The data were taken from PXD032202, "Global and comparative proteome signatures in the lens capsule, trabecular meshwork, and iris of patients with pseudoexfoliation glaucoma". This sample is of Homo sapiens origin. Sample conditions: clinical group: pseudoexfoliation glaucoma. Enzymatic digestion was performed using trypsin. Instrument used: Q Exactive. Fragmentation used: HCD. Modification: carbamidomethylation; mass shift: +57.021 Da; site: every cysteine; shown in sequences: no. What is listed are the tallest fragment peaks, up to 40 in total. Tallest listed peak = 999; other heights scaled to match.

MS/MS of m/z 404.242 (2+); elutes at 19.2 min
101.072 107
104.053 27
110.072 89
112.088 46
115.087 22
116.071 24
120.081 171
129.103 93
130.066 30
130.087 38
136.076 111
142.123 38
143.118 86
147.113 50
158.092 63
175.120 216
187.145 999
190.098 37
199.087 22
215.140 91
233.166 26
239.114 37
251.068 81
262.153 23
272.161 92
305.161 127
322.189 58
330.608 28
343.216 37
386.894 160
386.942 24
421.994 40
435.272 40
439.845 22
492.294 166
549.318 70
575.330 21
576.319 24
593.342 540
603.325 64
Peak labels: [(112.088, "imm. R-NH3"), (120.081, "imm. F"), (158.092, "y1-NH3"), (175.120, "y1"), (187.145, "a2"), (215.140, "b2"), (272.161, "internal-LTG"), (305.161, "y2-NH3"), (322.189, "y2"), (435.272, "y3"), (492.294, "y4"), (575.330, "y5-H2O"), (576.319, "y5-NH3"), (593.342, "y5")]
Best candidate: TLTGLFR
Assignment confidence: good
Modifications: none
Chemical formula: C37H62N10O10
Explained intensity: 66%
Cleavages seen: 5 of 6
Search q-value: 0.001
Protein: Serine protease 56 (PRSS56, P0CW18)
Measured neutral mass: 806.469 Da
Stretches of unproven order: T1-L2